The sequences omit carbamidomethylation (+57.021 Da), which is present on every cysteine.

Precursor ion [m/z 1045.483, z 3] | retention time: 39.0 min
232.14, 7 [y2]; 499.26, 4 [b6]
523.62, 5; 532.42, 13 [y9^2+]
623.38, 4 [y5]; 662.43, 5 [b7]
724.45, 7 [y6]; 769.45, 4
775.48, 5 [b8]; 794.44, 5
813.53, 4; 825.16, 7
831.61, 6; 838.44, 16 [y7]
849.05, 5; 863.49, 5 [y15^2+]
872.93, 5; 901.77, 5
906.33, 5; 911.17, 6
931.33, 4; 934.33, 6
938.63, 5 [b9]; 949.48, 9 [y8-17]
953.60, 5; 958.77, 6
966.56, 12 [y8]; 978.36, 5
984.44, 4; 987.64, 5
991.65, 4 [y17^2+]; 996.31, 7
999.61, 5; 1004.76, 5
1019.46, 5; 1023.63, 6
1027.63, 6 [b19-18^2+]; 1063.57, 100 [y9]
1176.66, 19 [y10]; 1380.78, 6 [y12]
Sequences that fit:
1) GADALAYLYNTQQDDDGFLPQNTYIDGR | near certain
Calculated mass: 3133.4265 Da
Intensity explained: 66%
Cleavages seen: 14 of 27
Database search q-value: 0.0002
Precursor neutral mass: 3133.427 Da
Order not shown by the fragments: G1-A6, N10-T11, G17-F18, Y24-D26, G27-R28

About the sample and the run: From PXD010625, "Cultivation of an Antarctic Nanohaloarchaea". Recorded for this sample: run type: fraction series; organism: Candidatus Nanohaloarchaeum antarcticus with Halorubrum lacusprofundi (enrichment co-culture); material: cells (whole cell protein extract); extract: SDS-PAGE gel slice, in-gel trypsin digest; fraction: gel slice 95-175 kDa. The proteins had been digested by trypsin. Instrument = Orbitrap Fusion Lumos. Fragment tolerance: 0.5 m/z.